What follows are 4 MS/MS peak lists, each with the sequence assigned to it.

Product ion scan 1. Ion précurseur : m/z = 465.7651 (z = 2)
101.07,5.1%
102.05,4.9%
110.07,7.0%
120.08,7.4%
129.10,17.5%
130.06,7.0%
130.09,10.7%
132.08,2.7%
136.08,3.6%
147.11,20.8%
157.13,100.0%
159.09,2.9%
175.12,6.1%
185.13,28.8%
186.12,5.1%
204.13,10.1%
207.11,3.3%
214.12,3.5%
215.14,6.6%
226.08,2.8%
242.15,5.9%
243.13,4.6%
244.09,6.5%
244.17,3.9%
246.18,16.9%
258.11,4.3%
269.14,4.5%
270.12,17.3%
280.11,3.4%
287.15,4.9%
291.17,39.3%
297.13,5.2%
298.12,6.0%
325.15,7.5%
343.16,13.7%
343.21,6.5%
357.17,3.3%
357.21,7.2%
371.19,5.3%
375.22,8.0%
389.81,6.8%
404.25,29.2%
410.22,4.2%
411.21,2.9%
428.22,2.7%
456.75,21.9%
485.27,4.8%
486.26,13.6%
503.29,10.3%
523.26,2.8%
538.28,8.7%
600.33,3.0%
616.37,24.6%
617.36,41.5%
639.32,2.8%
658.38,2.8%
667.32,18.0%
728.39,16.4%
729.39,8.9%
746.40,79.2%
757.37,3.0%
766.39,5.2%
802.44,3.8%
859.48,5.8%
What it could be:
1) ALENVLSGK 99%
Chemical formula: C40H71N11O14
Mass error: -2.7 ppm
Bond coverage: 7 of 8
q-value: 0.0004
Protein match: NADH dehydrogenase [ubiquinone] 1 alpha subcomplex subunit 2 (NDUFA2, O43678)
Protein's organism: Homo sapiens
Annotation: a2 157.13, y7 746.40, y6 617.36, y3 291.17, y4 404.25, b2 185.13, y1 147.11, y1-H2O 129.10, y7-H2O 728.39, ENV internal 343.16, y1-NH3 130.09, y2 204.13, ENV-H2O internal 325.15, VLSG internal 357.21, LE-CO internal 215.14, EN internal 244.09, y8 859.48, y2-H2O 186.12, E immonium 102.05, LE internal 243.13, NV internal 214.12, LEN internal 357.17, y6-NH3 600.33, EN-H2O internal 226.08

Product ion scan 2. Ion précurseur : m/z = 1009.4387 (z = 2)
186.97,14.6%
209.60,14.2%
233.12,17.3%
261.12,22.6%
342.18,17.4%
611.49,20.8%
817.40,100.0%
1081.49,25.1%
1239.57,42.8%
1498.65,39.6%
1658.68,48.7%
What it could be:
1) YPVC[Carbamidomethyl]GSDGTTYPSGC[Carbamidomethyl]QLR 90%
Chemical formula: C84H128N24O30S2
Mass error: -2.0 ppm
Bond coverage: 6 of 17
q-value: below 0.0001
Protein match: Insulin-like growth factor-binding protein 7 (IGFBP7, Q16270)
Protein's organism: Homo sapiens
Annotation: y7 817.40, y15 1658.68, y11 1239.57, y14 1498.65, y9 1081.49, b2 261.12, b3-H2O 342.18, a2 233.12

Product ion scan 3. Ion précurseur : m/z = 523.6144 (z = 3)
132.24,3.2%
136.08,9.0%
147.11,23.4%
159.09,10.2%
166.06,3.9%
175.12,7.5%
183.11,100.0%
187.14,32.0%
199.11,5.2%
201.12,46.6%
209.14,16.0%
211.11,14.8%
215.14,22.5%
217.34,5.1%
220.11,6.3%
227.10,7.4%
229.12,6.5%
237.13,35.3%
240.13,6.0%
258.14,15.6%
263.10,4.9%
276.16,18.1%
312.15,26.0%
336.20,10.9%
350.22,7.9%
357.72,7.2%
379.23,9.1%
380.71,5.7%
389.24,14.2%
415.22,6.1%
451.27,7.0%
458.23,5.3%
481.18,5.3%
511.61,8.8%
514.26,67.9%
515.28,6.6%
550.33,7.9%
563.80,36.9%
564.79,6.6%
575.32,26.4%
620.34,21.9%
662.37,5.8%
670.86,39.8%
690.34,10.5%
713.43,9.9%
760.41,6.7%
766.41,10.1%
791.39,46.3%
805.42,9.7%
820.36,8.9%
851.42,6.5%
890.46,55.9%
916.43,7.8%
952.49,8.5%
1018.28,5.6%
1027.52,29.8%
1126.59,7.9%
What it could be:
1) EVTLVHVTDWIEK 99%
Chemical formula: C72H113N17O22
Mass error: -2.1 ppm
Bond coverage: 11 of 12
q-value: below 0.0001
Protein match: Testis-expressed protein 2 (TEX2, Q8IWB9)
Protein's organism: Homo sapiens
Annotation: y8^2 514.26, y7 890.46, a2 201.12, y6 791.39, y11^2 670.86, y9^2 563.80, VH internal 237.13, TL-CO internal 187.14, y8 1027.52, y4 575.32, b3-H2O 312.15, y1 147.11, TL internal 215.14, y10^2 620.34, y2 276.16, VH-CO internal 209.14, y2-H2O 258.14, b2-H2O 211.11, y3 389.24, VHV internal 336.20, y5 690.34, W immonium 159.09, LVH internal 350.22, y9 1126.59, b2 229.12

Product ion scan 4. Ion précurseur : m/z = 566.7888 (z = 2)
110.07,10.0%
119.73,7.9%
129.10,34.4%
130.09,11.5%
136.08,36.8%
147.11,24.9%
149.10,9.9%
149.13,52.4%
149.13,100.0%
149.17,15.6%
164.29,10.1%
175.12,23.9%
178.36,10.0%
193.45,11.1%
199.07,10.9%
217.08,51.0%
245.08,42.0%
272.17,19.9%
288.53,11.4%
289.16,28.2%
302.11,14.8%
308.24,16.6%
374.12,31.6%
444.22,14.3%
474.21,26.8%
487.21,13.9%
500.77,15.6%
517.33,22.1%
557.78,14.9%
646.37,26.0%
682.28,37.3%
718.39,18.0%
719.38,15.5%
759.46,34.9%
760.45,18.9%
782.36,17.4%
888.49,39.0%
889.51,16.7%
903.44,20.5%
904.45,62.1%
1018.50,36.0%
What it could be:
1) DEELEEIKK 99%
Chemical formula: C48H81N11O20
Mass error: -2.5 ppm
Bond coverage: 5 of 8
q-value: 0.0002
Protein match: Calcineurin B homologous protein 1 (CHP1, Q99653)
Protein's organism: Homo sapiens
Annotation: a2 217.08, b2 245.08, y7 888.49, y6 759.46, y1-H2O 129.10, b3 374.12, y5 646.37, y1 147.11, y4 517.33, y8-NH3^2 500.77, p-H2O^2 557.78, b4 487.21, y1-NH3 130.09

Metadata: Species: Homo sapiens. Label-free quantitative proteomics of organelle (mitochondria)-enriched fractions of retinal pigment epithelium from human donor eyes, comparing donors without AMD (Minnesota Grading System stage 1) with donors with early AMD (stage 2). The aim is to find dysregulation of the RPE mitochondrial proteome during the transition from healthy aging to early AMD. Enzyme used for proteolysis: trypsin. Measurements were performed with Orbitrap Fusion Lumos as the instrument.